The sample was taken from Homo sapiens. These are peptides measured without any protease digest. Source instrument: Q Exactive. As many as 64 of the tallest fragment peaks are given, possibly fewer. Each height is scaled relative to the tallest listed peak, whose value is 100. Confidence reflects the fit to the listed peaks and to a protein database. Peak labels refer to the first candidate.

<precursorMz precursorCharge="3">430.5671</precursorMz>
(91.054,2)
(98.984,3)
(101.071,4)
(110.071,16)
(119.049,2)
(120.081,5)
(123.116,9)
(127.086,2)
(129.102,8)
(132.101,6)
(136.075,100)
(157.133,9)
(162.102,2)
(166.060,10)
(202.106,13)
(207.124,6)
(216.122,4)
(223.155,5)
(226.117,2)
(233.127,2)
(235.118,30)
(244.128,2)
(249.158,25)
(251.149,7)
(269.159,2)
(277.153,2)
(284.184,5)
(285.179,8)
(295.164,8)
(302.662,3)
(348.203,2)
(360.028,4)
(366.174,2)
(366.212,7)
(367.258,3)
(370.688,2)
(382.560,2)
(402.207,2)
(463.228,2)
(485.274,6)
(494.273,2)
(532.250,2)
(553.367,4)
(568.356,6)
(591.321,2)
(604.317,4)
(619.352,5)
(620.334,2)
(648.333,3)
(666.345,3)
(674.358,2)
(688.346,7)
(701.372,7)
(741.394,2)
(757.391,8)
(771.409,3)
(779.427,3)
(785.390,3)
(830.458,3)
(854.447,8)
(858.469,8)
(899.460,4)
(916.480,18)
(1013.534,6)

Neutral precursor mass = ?
1288.679 Da, calculated as (m/z − 1.00728) × 3.

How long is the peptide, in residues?
10 amino acid residues.

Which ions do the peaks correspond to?
immonium Y: 136.075
PH internal: 235.118
a(2): 249.158
y(7): 916.480
immonium H: 110.071
y(2): 295.164
HI internal: 251.149
y(1): 132.101
PH-CO internal: 207.124
y(8): 1013.534
HI-CO internal: 223.155
immonium Q: 101.071
y(7)-NH3: 899.460
y(5): 666.345
y(6): 779.427
y(5)-H2O: 648.333
HIDK internal: 494.273
DK internal: 244.128
PHI internal: 348.203
PHID internal: 463.228
PHIDK internal: 591.321
b(2): 277.153
HID internal: 366.174

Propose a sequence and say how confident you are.
LYPHIDKQYL, 99%

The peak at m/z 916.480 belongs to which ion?
At m/z 916.480 the ion is y(7), which denotes the last 7 residues (HIDKQYL), charge 1+.

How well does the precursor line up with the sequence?
The computed m/z is 430.5678; the error is therefore -1.6 ppm.

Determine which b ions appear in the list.
b2.

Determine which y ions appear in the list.
y1, y2, y5, y6, y7 and y8.